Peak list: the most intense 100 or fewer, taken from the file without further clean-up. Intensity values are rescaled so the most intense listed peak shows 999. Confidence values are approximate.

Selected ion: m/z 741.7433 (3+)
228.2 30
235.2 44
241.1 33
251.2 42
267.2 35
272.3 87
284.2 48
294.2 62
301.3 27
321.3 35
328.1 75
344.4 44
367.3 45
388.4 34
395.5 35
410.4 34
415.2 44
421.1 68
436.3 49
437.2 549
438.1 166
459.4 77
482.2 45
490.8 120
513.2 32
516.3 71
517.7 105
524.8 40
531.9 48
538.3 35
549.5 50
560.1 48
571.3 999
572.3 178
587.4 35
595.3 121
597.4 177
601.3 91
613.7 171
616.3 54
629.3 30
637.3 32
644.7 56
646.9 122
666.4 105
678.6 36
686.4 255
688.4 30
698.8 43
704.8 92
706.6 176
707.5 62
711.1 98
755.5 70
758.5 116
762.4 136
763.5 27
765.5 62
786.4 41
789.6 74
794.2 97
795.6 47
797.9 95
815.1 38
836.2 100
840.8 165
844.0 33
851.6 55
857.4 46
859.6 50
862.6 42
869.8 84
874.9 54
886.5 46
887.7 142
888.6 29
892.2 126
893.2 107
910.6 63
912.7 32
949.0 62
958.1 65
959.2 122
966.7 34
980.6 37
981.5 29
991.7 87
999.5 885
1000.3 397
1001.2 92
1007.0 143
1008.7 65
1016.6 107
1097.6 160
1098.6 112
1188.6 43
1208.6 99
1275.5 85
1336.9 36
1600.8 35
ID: LITINQEWKPIEELQNVR
Confidence in the match: 0.99
Modified residues: none | Calculated mass: 2222.2059 Da | Intensity explained: 27% | Bonds covered: 11 of 17 | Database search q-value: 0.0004 | Neutral mass: 2222.208 Da | Order not fixed by the main ion series: N5-E7, P10-I11, N16-R18
What each peak is:
m/z 388.4: y3
m/z 516.3: y4
m/z 629.3: y5
m/z 758.5: y6
m/z 887.7: y7
m/z 1097.6: y9
m/z 549.5: y9^2
m/z 613.7: y10^2
m/z 706.6: y11^2
m/z 892.2: y14^2
m/z 595.3: y14^3
m/z 999.5: y16^2
m/z 328.1: b3
m/z 1336.9: b11
m/z 797.9: b13^2
m/z 1208.6: y10-NH3
m/z 980.6: b8-H2O
m/z 666.4: b6-NH3 or y16^3
m/z 888.6: y7 isotope
m/z 1098.6: y9 isotope

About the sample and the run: Species of origin: Sus scrofa domesticus. Sample conditions: strain: Pietrain; material: epididymal spermatozoa; health: mature fertile; fraction: gel band 19; extract: SDS extraction, SDS-PAGE in-gel tryptic digest. Protease: trypsin. Mass spectrometer LTQ Orbitrap Velos, fragmentation CID. Fragment m/z values are accurate only to about 0.5.